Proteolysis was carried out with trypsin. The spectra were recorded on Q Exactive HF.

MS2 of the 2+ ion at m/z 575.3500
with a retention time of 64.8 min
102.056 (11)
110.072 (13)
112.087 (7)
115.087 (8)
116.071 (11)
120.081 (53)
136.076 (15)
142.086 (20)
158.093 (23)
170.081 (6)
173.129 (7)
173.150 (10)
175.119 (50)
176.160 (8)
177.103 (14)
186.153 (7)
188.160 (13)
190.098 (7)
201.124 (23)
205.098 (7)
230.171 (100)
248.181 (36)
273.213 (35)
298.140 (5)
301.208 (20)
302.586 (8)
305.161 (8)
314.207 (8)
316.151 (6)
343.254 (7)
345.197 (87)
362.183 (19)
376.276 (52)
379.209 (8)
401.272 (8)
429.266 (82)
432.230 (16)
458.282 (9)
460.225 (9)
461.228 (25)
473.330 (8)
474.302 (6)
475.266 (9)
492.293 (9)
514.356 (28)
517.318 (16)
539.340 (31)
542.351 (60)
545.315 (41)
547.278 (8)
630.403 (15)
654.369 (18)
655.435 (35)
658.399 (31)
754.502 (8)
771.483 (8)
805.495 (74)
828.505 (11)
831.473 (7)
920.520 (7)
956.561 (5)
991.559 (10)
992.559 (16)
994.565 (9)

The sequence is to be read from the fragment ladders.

At charge 2+, a precursor m/z of 575.3500 gives a neutral mass of 1148.685 Da.

Start at 19.018 (water plus a proton) and follow the y series from the C-terminus:
y1 175.119: +156.101 = R
y3 379.209: +204.090 = a gap that could be F + G
y4 492.293: +113.084 = L/I
y? 805.495: +313.202 = residues left unassigned
Difference between MH+ and the last y ion: 344.20 = a mass that would fit D, after taking off the terminal +229.16

The b series is read from the N-terminus and starts from a proton (1.007):
b1 345.197: +344.190 = a mass that would fit D, after taking off the terminal +229.16
b2 432.230: +87.033 = S
b3 545.315: +113.085 = L/I
b4 658.399: +113.084 = L/I
b5 771.483: +113.084 = L/I
b6 828.505: +57.022 = G
Interval from the last b ion to the full peptide (MH+ less H2O): 303.18 = a gap that could be F + R

b 828.505 plus y 175.119 differs from the neutral mass plus two protons by 147.08 = F

What the steps support is [344.190]SLLLGFR; they leave the rest open. Leu and Ile weigh the same, so both are written L.

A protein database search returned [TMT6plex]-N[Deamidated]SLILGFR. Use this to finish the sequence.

- [TMT6plex]-N[Deamidated]: calculated 344.190, observed 344.190
Peptide mass: 1148.676 Da (calculated).

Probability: 99%
Ion assignments: {"112.087": "imm R-NH3", "120.081": "imm F", "158.093": "y1-NH3", "175.119": "y1", "230.171": "whole tag", "305.161": "y2-NH3", "314.207": "int SLI", "345.197": "b1", "362.183": "y3-NH3", "379.209": "y3", "432.230": "b2", "475.266": "y4-NH3", "492.293": "y4", "517.318": "a3", "545.315": "b3", "630.403": "a4", "658.399": "b4", "771.483": "b5", "805.495": "y7", "828.505": "b6"}